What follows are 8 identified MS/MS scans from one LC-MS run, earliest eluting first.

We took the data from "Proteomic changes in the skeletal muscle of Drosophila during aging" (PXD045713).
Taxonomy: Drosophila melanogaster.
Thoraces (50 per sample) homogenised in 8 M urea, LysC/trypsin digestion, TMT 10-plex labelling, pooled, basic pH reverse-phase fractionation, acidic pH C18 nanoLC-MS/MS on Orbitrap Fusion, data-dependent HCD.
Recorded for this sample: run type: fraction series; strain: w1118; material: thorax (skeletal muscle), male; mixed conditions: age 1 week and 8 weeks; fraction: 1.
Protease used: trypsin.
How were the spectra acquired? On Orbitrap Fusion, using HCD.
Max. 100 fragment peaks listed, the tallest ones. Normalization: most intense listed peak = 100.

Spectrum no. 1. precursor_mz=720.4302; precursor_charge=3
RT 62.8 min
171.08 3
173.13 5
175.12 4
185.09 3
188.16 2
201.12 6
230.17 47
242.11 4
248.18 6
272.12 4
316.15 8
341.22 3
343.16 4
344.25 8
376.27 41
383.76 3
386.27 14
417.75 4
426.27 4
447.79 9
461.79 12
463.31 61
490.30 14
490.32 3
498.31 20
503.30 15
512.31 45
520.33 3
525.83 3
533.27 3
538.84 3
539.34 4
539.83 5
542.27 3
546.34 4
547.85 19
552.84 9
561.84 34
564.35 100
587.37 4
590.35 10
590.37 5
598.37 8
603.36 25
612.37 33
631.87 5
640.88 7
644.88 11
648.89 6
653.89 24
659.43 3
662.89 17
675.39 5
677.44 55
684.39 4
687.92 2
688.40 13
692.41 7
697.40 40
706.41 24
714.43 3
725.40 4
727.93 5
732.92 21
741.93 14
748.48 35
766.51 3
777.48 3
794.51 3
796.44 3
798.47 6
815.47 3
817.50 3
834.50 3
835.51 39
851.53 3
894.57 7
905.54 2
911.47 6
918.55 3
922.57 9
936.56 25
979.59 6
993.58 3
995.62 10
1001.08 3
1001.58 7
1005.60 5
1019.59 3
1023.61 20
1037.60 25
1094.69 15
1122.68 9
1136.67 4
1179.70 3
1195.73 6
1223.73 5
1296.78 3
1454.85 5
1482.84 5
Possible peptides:
* [TMT6plex]-RPPTIGATVTTSALTSK[TMT6plex]	0.99
PTMs: a TMT 6/10/11-plex tag on the N-terminus and a TMT 6/10/11-plex tag on K17
Bonds covered: 14 of 16
Taxon: Drosophila melanogaster
Observed mass: 2158.269 Da
Interpreted peaks: y1 (376.27), y2 (463.31), y3 (564.35), y4 (677.44), y5 (748.48), y6 (835.51), y7 (936.56), y8 (1037.60), y9 (1136.67), b1 (386.27), b4^2+ (341.22), b5 (794.51), b6 (851.53), b6^2+ (426.27), b7 (922.57), b7^2+ (461.79), b8 (1023.61), b8^2+ (512.31), b9 (1122.68), b9^2+ (561.84), b10 (1223.73), b10^2+ (612.37), b11^2+ (662.89), b12^2+ (706.41), b13 (1482.84), b13^2+ (741.93), b14^2+ (798.47), y3-H2O (546.34), y4-H2O (659.43), y6-H2O (817.50), y7-H2O (918.55), y8-H2O (1019.59), b5-NH3 (777.48), b6-NH3 (834.50), b6-NH3^2+ (417.75), b7-NH3 (905.54), b8-H2O (1005.60), b8-H2O^2+ (503.30), b9-H2O^2+ (552.84), b10-H2O^2+ (603.36), b11-H2O^2+ (653.89), b12-H2O^2+ (697.40), b13-H2O^2+ (732.92), a5 (766.51), a7 (894.57), a8 (995.62), a9 (1094.69), a10 (1195.73), a13 (1454.85), prec-H2O^3+ (714.43), TV-CO internal (173.13), TV internal (201.12), cleaved tag (230.17)

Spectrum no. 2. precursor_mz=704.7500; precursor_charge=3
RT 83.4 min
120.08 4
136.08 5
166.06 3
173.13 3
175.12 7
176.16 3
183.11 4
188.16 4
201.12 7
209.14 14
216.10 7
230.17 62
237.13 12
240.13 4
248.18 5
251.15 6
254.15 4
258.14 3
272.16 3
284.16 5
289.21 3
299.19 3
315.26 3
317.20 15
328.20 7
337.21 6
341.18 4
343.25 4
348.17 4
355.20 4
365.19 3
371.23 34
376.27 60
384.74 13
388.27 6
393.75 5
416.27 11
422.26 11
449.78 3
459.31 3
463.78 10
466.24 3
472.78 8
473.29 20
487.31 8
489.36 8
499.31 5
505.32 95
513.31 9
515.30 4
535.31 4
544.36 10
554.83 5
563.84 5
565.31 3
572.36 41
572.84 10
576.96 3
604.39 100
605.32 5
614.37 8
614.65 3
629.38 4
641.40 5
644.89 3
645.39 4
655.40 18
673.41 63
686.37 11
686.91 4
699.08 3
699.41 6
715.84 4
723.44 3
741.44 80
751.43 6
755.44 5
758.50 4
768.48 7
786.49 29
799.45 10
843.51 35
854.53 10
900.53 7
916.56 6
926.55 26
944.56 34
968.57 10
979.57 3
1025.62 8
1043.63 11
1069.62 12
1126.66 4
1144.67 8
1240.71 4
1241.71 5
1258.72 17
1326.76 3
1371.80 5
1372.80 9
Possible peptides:
* [TMT6plex]-SVGVTLGTVTNIHVEK[TMT6plex]	0.99
PTMs: a TMT 6/10/11-plex tag on the N-terminus and a TMT 6/10/11-plex tag on K16
Bonds covered: 15 of 15
Taxon: Drosophila melanogaster
Observed mass: 2111.228 Da
Interpreted peaks: y1 (376.27), y2 (505.32), y3 (604.39), y4 (741.44), y4^2+ (371.23), y5 (854.53), y6 (968.57), y7 (1069.62), y7^2+ (535.31), y10 (1326.76), b1 (317.20), b2 (416.27), b3 (473.29), b4 (572.36), b5 (673.41), b6 (786.49), b7 (843.51), b8 (944.56), b9 (1043.63), b10 (1144.67), b11 (1258.72), b12 (1371.80), y2-H2O (487.31), y4-H2O (723.44), b5-H2O (655.40), b6-H2O (768.48), b8-H2O (926.55), b9-H2O (1025.62), b10-H2O (1126.66), b11-H2O (1240.71), a1 (289.21), a2 (388.27), a4 (544.36), a6 (758.50), a8 (916.56), prec-NH3^3+ (699.08), VT-CO internal (173.13), VT-H2O internal (183.11), VT internal (201.12), HV-CO internal (209.14), TN internal (216.10), HV internal (237.13), GVT-H2O internal (240.13), IH internal (251.15), TLG-H2O internal (254.15), GVT internal (258.14), TLG internal (272.16), NIH internal (365.19), TNIH internal (466.24), cleaved tag (230.17), prec-NH3^3+ isotope (699.41), b11-H2O isotope (1241.71)

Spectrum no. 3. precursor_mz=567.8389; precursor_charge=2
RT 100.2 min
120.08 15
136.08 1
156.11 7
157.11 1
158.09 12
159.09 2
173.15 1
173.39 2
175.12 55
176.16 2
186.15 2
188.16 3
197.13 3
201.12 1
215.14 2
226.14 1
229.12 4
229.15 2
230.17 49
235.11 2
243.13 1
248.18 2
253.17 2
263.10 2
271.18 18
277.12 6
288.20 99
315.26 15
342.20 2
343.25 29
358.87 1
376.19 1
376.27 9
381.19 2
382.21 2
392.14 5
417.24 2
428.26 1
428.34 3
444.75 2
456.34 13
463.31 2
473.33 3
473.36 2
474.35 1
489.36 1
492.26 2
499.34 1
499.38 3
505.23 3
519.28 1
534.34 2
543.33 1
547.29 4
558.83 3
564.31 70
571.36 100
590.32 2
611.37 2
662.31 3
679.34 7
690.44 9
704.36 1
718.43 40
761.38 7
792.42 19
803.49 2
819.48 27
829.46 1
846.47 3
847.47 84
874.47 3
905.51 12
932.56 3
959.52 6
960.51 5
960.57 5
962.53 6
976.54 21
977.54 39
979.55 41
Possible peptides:
* [TMT6plex]-LLDFEIR	0.99
PTMs: a TMT 6/10/11-plex tag on the N-terminus
Bonds covered: 6 of 6
Taxon: Drosophila melanogaster
Observed mass: 1133.663 Da
Interpreted peaks: y1 (175.12), y2 (288.20), y3 (417.24), y4 (564.31), y5 (679.34), y6 (792.42), b1 (343.25), b2 (456.34), b3 (571.36), b4 (718.43), b5 (847.47), b6 (960.57), y1-H2O (157.11), y1-NH3 (158.09), y2-NH3 (271.18), y4-NH3 (547.29), y5-NH3 (662.31), b5-H2O (829.46), a1 (315.26), a2 (428.34), a4 (690.44), a5 (819.48), a6 (932.56), prec-H2O^2+ (558.83), LD-CO internal (201.12), EI-CO internal (215.14), LD internal (229.12), DF-CO internal (235.11), EI internal (243.13), DF internal (263.10), FE internal (277.12), LDF internal (376.19), DFE internal (392.14), LDFE internal (505.23), Imm-F (120.08), cleaved tag (230.17)

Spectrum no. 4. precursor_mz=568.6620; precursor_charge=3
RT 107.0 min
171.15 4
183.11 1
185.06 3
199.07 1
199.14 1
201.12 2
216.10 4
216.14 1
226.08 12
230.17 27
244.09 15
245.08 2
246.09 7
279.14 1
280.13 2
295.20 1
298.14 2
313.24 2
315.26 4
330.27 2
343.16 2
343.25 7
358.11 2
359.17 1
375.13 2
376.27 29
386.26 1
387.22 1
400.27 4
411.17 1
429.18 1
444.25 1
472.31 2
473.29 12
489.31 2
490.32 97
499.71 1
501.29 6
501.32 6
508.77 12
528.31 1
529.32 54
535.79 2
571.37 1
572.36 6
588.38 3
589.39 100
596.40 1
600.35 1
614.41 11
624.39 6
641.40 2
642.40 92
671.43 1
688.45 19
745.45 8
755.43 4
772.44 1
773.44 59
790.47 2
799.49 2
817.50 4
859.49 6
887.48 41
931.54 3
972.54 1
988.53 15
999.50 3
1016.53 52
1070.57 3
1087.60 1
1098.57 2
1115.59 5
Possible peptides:
* [TMT6plex]-IGELMNEVVNK[TMT6plex]	0.99
PTMs: a TMT 6/10/11-plex tag on the N-terminus and a TMT 6/10/11-plex tag on K11
Bonds covered: 10 of 10
Taxon: Drosophila melanogaster
Observed mass: 1702.964 Da
Interpreted peaks: y1 (376.27), y2 (490.32), y3 (589.39), y3^2+ (295.20), y4 (688.45), y5 (817.50), y6 (931.54), b1 (343.25), b2 (400.27), b3 (529.32), b4 (642.40), b5 (773.44), b6 (887.48), b7 (1016.53), b8 (1115.59), y2-H2O (472.31), y2-NH3 (473.29), y3-H2O (571.37), y3-NH3 (572.36), y4-NH3 (671.43), y5-H2O (799.49), b4-H2O (624.39), b5-H2O (755.43), b7-NH3 (999.50), b8-NH3 (1098.57), a1 (315.26), a3 (501.32), a4 (614.41), a5 (745.45), a6 (859.49), a7 (988.53), a8 (1087.60), VV-CO internal (171.15), VV internal (199.14), NE-CO internal (216.10), NE-H2O internal (226.08), NE internal (244.09), MN internal (246.09), NEV internal (343.16), LMN internal (359.17), MNE internal (375.13), cleaved tag (230.17)

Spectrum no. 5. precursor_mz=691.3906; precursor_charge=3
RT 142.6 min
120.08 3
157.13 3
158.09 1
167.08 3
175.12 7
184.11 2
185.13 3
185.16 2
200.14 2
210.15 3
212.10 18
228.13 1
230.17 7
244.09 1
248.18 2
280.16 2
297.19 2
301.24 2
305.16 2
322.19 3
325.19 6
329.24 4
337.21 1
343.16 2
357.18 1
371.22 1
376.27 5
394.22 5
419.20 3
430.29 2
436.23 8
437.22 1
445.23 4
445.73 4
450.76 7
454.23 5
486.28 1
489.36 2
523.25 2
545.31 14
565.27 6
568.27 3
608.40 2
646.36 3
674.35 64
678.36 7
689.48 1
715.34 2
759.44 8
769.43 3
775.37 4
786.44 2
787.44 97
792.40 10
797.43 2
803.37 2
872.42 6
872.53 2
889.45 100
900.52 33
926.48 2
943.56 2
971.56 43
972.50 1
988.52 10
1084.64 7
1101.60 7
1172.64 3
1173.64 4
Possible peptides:
* [TMT6plex]-VTDEILALVPNIENFR	0.99
PTMs: a TMT 6/10/11-plex tag on the N-terminus
Bonds covered: 15 of 15
Taxon: Drosophila melanogaster
Observed mass: 2071.150 Da
Interpreted peaks: y1 (175.12), y2 (322.19), y3 (436.23), y4 (565.27), y5 (678.36), y6 (792.40), y7 (889.45), y7^2+ (445.23), y8 (988.52), y9 (1101.60), y10 (1172.64), b1 (329.24), b2 (430.29), b3 (545.31), b4 (674.35), b5 (787.44), b6 (900.52), b7 (971.56), b8 (1084.64), y1-NH3 (158.09), y2-NH3 (305.16), y3-NH3 (419.20), y6-NH3 (775.37), y7-NH3 (872.42), b5-H2O (769.43), a1 (301.24), a4 (646.36), a5 (759.44), a6 (872.53), a7 (943.56), LA-CO internal (157.13), PN-CO internal (184.11), LA internal (185.13), NI-CO internal (200.14), PN internal (212.10), NI internal (228.13), EN internal (244.09), PNI internal (325.19), NIE internal (357.18), PNIE internal (454.23), PNIEN internal (568.27), PNIENF internal (715.34), Imm-F (120.08), cleaved tag (230.17), y10 isotope (1173.64)

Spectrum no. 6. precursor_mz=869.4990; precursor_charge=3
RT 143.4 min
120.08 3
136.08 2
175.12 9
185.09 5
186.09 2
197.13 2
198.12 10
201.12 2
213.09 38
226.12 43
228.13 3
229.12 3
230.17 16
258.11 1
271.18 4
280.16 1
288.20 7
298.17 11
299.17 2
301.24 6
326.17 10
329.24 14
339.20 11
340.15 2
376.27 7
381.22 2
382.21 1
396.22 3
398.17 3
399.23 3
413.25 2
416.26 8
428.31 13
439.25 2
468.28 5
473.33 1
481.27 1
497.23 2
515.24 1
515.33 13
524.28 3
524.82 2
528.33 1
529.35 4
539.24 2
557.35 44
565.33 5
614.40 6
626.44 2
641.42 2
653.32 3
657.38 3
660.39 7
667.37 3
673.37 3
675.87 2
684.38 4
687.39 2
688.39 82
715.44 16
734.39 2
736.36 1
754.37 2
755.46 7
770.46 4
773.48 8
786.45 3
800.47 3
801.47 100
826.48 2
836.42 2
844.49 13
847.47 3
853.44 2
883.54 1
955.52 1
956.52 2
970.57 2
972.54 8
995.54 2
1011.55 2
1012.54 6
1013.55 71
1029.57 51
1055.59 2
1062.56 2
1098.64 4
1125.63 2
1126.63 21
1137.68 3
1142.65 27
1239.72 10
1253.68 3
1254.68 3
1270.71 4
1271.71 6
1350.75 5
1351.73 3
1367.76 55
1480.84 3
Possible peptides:
* [TMT6plex]-VVEMLPDILPQLGQETVVQLR	0.99
PTMs: a TMT 6/10/11-plex tag on the N-terminus
Bonds covered: 19 of 20
Taxon: Drosophila melanogaster
Observed mass: 2605.475 Da
Interpreted peaks: y1 (175.12), y2 (288.20), y3 (416.26), y4 (515.33), y5 (614.40), y6 (715.44), y7 (844.49), y8 (972.54), y9 (1029.57), y10 (1142.65), y11 (1270.71), y12 (1367.76), y12^2+ (684.38), y13 (1480.84), b1 (329.24), b2 (428.31), b3 (557.35), b4 (688.39), b5 (801.47), b7 (1013.55), b8 (1126.63), b9 (1239.72), y2-NH3 (271.18), y3-NH3 (399.23), y7-H2O (826.48), y8-NH3 (955.52), y9-H2O (1011.55), y9-NH3 (1012.54), y11-NH3 (1253.68), y12-NH3^2+ (675.87), b7-H2O (995.54), a1 (301.24), a3 (529.35), a4 (660.39), a5 (773.48), a8 (1098.64), PD-CO internal (185.09), GQ internal (186.09), PQ-CO internal (198.12), TV internal (201.12), PD internal (213.09), PQ internal (226.12), VQ internal (228.13), VE internal (229.12), QE internal (258.11), QLG internal (299.17), LPD internal (326.17), LPQ internal (339.20), PQLG internal (396.22), LPDI internal (439.25), PQLGQ internal (524.28), PQLGQE internal (653.32), cleaved tag (230.17), y11-NH3 isotope (1254.68), y11 isotope (1271.71)

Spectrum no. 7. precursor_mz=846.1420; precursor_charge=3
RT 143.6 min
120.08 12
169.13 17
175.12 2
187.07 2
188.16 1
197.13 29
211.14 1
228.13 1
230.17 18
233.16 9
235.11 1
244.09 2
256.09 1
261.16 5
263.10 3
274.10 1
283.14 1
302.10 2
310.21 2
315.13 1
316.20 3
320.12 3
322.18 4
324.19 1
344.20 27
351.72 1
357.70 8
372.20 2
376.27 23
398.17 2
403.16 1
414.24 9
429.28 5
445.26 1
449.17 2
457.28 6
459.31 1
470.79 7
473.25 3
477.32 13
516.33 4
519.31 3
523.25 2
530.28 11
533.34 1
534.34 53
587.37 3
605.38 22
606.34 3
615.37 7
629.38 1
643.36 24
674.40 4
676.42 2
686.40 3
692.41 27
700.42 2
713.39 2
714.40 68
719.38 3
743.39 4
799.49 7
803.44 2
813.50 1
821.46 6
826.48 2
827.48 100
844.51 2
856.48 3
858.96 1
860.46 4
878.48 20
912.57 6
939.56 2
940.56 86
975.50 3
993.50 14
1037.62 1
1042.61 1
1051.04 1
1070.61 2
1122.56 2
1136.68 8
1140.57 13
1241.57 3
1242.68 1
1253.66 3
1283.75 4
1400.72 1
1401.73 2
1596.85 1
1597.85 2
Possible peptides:
* [TMT6plex]-DQGIALIPVFIFDGESAGTK[TMT6plex]	0.99
PTMs: a TMT 6/10/11-plex tag on the N-terminus and a TMT 6/10/11-plex tag on K20
Bonds covered: 18 of 19
Taxon: Drosophila melanogaster
Observed mass: 2535.404 Da
Interpreted peaks: y1 (376.27), y2 (477.32), y3 (534.34), y4 (605.38), y5 (692.41), y6 (821.46), y7 (878.48), y8 (993.50), y9 (1140.57), y10 (1253.66), y11 (1400.72), y13 (1596.85), b2 (473.25), b3 (530.28), b4 (643.36), b5 (714.40), b6 (827.48), b7 (940.56), b8 (1037.62), b9 (1136.68), b10 (1283.75), y2-H2O (459.31), y3-H2O (516.33), y4-H2O (587.37), y5-H2O (674.40), y6-H2O (803.44), y7-H2O (860.46), y8-H2O (975.50), y9-H2O (1122.56), a2 (445.26), a4 (615.37), a5 (686.40), a6 (799.49), a7 (912.57), PV-CO internal (169.13), GE internal (187.07), PV internal (197.13), IP internal (211.14), FI-CO internal (233.16), FD-CO internal (235.11), GES-H2O internal (256.09), FI internal (261.16), FD internal (263.10), GES internal (274.10), DGE internal (302.10), IPV internal (310.21), FDG internal (320.12), PVF internal (344.20), FDGE internal (449.17), IPVF internal (457.28), FIFD internal (523.25), PVFIFD internal (719.38), Imm-F (120.08), cleaved tag (230.17), y11 isotope (1401.73), y13 isotope (1597.85)

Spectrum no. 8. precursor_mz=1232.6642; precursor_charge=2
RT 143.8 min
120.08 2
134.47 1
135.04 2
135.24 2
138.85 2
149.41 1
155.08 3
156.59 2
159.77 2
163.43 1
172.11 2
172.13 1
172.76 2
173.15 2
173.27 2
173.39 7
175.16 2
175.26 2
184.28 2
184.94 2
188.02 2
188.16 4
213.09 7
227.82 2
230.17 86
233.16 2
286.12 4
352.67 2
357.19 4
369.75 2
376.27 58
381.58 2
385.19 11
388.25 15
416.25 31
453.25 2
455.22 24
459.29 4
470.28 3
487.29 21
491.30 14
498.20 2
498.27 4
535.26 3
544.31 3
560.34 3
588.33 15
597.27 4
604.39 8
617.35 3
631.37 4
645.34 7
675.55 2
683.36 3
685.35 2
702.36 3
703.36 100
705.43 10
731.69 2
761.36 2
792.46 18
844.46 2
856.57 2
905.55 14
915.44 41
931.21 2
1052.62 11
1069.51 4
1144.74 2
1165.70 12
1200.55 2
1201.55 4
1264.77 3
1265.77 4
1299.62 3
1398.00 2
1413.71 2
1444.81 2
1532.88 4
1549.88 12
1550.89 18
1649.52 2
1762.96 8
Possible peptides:
* [TMT6plex]-WATDPDPGMVLFLSTIDK[TMT6plex]	0.99
PTMs: a TMT 6/10/11-plex tag on the N-terminus and a TMT 6/10/11-plex tag on K18
Bonds covered: 15 of 17
Taxon: Drosophila melanogaster
Observed mass: 2463.314 Da
Interpreted peaks: y1 (376.27), y2 (491.30), y3 (604.39), y4 (705.43), y5 (792.46), y6 (905.55), y7 (1052.62), y8 (1165.70), y9 (1264.77), y12 (1549.88), b1 (416.25), b2 (487.29), b3 (588.33), b4 (703.36), b6 (915.44), b8 (1069.51), b9 (1200.55), b10 (1299.62), b4-H2O (685.35), a1 (388.25), a2 (459.29), a3 (560.34), PG internal (155.08), DP internal (213.09), PGM internal (286.12), PGMV internal (385.19), PDPGM internal (498.20), PGMVL internal (498.27), PDPGMV internal (597.27), PGMVLF internal (645.34), Imm-F (120.08), cleaved tag (230.17), y9 isotope (1265.77), y12 isotope (1550.89)